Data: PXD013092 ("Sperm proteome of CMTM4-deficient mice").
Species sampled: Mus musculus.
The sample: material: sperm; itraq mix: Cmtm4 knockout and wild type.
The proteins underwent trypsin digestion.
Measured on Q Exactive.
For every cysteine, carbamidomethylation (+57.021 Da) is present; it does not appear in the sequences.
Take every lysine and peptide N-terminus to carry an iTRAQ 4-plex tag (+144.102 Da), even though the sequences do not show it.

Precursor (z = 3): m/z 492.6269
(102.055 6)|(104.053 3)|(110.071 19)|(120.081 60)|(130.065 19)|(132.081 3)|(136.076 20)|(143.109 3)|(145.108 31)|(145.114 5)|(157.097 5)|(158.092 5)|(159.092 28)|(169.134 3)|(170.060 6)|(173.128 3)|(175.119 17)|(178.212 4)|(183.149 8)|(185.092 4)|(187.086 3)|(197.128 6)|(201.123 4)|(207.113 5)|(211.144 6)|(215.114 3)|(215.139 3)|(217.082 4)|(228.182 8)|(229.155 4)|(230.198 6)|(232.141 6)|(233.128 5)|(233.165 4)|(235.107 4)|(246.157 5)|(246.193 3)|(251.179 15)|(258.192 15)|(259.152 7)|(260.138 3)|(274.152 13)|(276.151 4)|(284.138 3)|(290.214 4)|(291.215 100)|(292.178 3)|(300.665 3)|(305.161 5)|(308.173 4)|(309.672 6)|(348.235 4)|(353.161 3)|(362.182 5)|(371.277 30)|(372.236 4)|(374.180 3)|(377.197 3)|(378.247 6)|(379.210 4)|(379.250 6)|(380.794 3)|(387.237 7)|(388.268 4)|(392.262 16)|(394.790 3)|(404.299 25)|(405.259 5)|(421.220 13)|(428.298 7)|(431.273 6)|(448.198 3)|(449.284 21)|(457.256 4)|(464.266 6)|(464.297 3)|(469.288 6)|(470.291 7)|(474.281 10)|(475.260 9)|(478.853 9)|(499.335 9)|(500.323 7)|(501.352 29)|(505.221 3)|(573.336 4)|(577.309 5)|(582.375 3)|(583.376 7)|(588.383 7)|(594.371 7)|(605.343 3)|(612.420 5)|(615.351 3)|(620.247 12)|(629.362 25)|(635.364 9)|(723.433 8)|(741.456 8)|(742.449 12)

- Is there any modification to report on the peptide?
  The answer is no.

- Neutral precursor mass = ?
  In daltons, 1474.859, from (m/z − 1.00728) × 3.

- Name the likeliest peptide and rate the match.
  {"ELLELVWGTK": "99%"}

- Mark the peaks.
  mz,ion
291.215,y1
392.262,y2
449.284,y3
635.364,y4
274.152,b1
387.237,b2
500.323,b3
629.362,b4
742.449,b5
431.273,y3-H2O
309.672,y4-NH3^2+
246.157,a1
102.055,E immonium
159.092,W immonium
145.108,intact tag

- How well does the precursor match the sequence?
  Expected m/z 492.6286; deviation -3.4 ppm.

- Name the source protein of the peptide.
  Ubiquitin carboxyl-terminal hydrolase MINDY-3 (Mindy3, Q9CV28), residues 7 to 16.